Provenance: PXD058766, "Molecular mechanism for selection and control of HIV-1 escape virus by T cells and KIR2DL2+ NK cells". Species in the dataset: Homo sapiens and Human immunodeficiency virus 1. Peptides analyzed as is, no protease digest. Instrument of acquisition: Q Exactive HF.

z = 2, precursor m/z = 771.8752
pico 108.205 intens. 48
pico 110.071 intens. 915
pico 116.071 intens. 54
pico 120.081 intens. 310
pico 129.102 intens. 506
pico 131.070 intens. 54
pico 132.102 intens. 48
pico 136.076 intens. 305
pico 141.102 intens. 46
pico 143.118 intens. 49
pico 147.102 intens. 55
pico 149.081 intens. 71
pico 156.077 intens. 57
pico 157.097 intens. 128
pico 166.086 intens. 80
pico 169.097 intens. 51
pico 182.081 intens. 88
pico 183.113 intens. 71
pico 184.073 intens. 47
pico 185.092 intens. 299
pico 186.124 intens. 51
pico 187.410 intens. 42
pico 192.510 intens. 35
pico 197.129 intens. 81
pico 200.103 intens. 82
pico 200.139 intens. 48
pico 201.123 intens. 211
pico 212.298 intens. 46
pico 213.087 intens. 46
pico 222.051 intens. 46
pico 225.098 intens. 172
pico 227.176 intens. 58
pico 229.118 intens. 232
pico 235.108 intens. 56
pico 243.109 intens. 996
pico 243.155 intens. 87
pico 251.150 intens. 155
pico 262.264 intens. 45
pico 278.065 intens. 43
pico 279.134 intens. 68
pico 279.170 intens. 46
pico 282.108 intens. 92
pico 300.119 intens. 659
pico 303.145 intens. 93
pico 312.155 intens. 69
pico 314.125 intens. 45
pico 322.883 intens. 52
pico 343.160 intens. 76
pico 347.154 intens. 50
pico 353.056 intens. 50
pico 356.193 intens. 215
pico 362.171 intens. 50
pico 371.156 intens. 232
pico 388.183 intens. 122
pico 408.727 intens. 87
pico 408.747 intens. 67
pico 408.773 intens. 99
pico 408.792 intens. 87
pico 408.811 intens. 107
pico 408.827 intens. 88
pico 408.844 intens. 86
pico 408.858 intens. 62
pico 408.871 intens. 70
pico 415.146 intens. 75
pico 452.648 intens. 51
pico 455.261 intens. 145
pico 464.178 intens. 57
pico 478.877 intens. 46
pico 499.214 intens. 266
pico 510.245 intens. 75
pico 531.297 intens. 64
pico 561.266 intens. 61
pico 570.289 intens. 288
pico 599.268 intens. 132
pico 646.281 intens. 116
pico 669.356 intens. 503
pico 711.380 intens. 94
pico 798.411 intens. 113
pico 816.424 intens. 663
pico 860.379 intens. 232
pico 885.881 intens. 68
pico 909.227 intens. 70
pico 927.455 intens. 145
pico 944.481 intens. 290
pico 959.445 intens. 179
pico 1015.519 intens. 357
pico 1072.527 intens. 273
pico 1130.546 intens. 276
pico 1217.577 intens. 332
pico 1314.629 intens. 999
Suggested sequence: LDPSDAQFVDVIHS
ID confidence: almost certain, 99%
Mods: none
Chemical formula: C68H103N17O24
Monoisotopic mass: 1541.7362 Da
Share of listed intensity explained: 66%
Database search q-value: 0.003
From protein: Lipase member H (LIPH, Q8WWY8)
Protein positions: 193-206
Protein's organism: Homo sapiens
Measured neutral mass: 1541.736 Da
Order taken from the database: L1-D2, H13-S14
Annotation: 110.071 Imm-H | 120.081 Imm-F | 157.097 internal PS-CO | 185.092 internal PS | 200.103 internal AQ | 201.123 a2 | 213.087 internal DP | 225.098 y2-H2O | 229.118 b2 | 243.109 y2 | 251.150 internal IH | 282.108 internal DPS-H2O | 300.119 internal DPS | 356.193 y3 | 362.171 internal FVD | 371.156 internal PSDA | 415.146 internal DPSD | 455.261 y4 | 499.214 internal PSDAQ | 570.289 y5 | 599.268 b6 | 646.281 internal PSDAQF | 669.356 y6 | 798.411 y7-H2O | 816.424 y7 | 927.455 y8-NH3 | 944.481 y8 | 1015.519 y9 | 1130.546 y10 | 1217.577 y11 | 1314.629 y12